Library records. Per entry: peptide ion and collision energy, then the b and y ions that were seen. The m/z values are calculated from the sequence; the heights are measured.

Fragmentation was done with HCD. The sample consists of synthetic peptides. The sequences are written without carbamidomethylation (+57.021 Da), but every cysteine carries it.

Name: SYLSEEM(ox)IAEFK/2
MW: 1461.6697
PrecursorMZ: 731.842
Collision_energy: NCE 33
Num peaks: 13
147.113 19 y1
251.103 100 b2
294.181 25 y2
364.187 15 b3
423.224 16 y3
451.219 4 b4
494.261 27 y4
607.345 11 y5
754.380 10 y6
883.423 19 y7
1012.466 17 y8
1099.498 61 y9
1212.582 25 y10

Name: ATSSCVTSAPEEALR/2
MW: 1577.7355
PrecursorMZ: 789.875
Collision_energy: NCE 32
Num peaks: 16
173.092 7 b2
175.119 11 y1
288.203 2 y2
359.240 6 y3
488.283 6 y4
507.187 2 b5
606.255 3 b6
617.325 2 y5
714.378 59 y6
785.415 26 y7
872.447 45 y8
973.495 100 y9
1072.563 35 y10
1232.594 20 y11
1319.626 6 y12
1406.658 6 y13

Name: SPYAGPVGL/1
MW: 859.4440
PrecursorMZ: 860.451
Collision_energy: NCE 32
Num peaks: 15
132.102 1 y1
185.092 19 b2
189.123 4 y2
288.192 9 y3
348.155 52 b3
385.245 100 y4
419.193 39 b4
442.266 80 y5
476.214 47 b5
513.303 21 y6
573.267 13 b6
672.335 31 b7
676.366 6 y7
729.357 10 b8
773.419 11 y8

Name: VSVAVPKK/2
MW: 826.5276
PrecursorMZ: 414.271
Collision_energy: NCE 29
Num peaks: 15
147.113 6 y1
187.108 33 b2
236.168 1 y4(2+)
271.687 1 y5(2+)
275.208 4 y2
286.176 3 b3
321.221 7 y6(2+)
357.213 8 b4
364.737 6 y7(2+)
372.261 100 y3
456.282 1 b5
471.329 19 y4
542.366 46 y5
641.434 39 y6
728.466 59 y7

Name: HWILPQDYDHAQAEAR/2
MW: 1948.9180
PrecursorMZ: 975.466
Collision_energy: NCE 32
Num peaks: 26
175.119 4 y1
246.156 7 y2
324.146 77 b2
375.199 1 y3
437.230 48 b3
446.236 2 y4
550.314 30 b4
574.294 2 y5
645.331 5 y6
652.287 1 y11(2+)
700.813 24 y12(2+)
757.355 8 y13(2+)
782.390 33 y7
813.897 2 y14(2+)
890.452 3 b7
897.417 4 y8
906.937 5 y15(2+)
1053.515 1 b8
1060.481 16 y9
1168.542 2 b9
1175.508 4 y10
1303.566 2 y11
1400.619 100 y12
1513.703 27 y13
1626.787 26 y14
1812.866 2 y15

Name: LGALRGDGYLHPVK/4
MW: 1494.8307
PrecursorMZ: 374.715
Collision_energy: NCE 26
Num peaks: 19
147.113 15 y1
171.113 7 b2
172.121 2 y3(2+)
240.650 7 y4(2+)
242.150 1 b3
246.181 3 y2
297.192 2 y5(2+)
310.168 1 y8(3+)
343.234 24 y3
381.209 2 y10(3+)
407.235 6 y7(2+)
418.903 2 y11(3+)
442.582 19 y12(3+)
461.589 100 y13(3+)
480.293 11 y4
571.309 3 y10(2+)
593.377 6 y5
627.851 12 y11(2+)
903.468 10 b9

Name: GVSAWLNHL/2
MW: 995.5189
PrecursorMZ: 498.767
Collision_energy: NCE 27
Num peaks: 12
132.102 100 y1
157.097 9 b2
244.129 4 b3
269.161 4 y2
315.166 1 b4
341.687 5 y5(2+)
420.722 2 y7(2+)
496.288 9 y4
501.246 1 b5
682.367 18 y5
753.404 7 y6
840.436 22 y7